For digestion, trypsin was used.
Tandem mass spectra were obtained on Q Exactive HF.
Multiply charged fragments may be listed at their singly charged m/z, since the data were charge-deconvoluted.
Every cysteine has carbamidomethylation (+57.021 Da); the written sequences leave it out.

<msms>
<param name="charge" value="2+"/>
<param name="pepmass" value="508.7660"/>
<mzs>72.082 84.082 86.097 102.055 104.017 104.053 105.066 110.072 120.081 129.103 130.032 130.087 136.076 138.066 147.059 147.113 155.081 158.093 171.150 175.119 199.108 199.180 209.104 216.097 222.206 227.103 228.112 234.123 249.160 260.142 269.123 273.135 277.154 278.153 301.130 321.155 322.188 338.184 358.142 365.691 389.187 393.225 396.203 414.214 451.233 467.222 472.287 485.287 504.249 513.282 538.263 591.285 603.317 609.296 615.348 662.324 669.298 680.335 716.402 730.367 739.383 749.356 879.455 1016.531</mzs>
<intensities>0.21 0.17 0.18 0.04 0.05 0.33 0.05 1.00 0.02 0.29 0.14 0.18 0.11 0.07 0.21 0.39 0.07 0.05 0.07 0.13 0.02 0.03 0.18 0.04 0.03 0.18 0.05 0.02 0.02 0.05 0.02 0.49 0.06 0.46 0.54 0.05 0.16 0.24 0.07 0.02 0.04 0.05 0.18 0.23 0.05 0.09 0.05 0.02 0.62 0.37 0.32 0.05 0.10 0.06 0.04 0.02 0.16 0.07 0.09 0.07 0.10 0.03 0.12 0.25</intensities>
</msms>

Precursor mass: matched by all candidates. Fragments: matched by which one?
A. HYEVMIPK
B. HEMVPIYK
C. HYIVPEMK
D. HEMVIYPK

C, namely HYIVPEMK.

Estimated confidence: 0.99
Peak assignments: immonium V at 72.082 | immonium K-NH3 at 84.082 | immonium L/I at 86.097 | immonium E at 102.055 | immonium M at 104.053 | immonium H at 110.072 | y1-H2O at 129.103 | y1-NH3 at 130.087 | immonium Y at 136.076 | y1 at 147.113 | int PE-CO at 199.108 | int PE at 227.103 | int YI-CO at 249.160 | y2-H2O at 260.142 | a2 at 273.135 | int YI at 277.154 | y2 at 278.153 | b2 at 301.130 | int PEM at 358.142 | y3-H2O at 389.187 | b3-H2O at 396.203 | b3 at 414.214 | a4 at 485.287 | y4 at 504.249 | b4 at 513.282 | y5 at 603.317 | y6 at 716.402 | b6 at 739.383